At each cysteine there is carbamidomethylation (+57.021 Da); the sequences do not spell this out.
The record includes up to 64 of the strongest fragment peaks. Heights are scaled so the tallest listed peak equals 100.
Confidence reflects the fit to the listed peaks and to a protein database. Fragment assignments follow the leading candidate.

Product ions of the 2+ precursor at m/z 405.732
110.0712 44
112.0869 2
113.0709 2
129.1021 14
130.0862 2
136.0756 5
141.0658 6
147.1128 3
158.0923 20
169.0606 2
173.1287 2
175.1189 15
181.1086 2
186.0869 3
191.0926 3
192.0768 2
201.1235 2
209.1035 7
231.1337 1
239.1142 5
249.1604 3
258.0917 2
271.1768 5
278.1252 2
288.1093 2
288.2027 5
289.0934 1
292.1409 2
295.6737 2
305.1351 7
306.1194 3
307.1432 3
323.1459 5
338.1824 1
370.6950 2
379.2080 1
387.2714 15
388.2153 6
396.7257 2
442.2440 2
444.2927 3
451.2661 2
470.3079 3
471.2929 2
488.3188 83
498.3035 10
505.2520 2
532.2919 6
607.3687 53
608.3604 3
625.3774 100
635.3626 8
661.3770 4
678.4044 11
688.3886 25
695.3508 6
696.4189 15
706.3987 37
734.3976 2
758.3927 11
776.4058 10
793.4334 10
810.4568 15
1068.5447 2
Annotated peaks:
y1 175.1189
y2 288.2027
y3 387.2714
y4 488.3188
y5 625.3774
y6 696.4189
b2 186.0869
b3 323.1459
y2-NH3 271.1768
y4-H2O 470.3079
y4-NH3 471.2929
y5-H2O 607.3687
y6-H2O 678.4044
b2-NH3 169.0606
b3-H2O 305.1351
b3-NH3 306.1194
b5-H2O 505.2520
a2 158.0923
parent-H2O++ 396.7257
parent 810.4568
int(TV-CO) 173.1287
int(AH-CO) 181.1086
int(TV) 201.1235
int(AH) 209.1035
int(HT) 239.1142
int(HTV) 338.1824
int(HTVL) 451.2661
imm H 110.0712
imm R-NH3 112.0869
Proposed peptide: NAHTVLR
Reliability: 0.99
Other possibilities: -
Mods: none
Molecular formula: C34H59N13O10
Theoretical neutral mass: 809.4508 Da
Matched intensity: 68%
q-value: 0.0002
Observed mass: 809.449 Da

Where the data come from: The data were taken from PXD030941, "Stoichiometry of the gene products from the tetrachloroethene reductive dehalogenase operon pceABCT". Enzyme: trypsin. For these measurements the instrument was Orbitrap Exploris 480.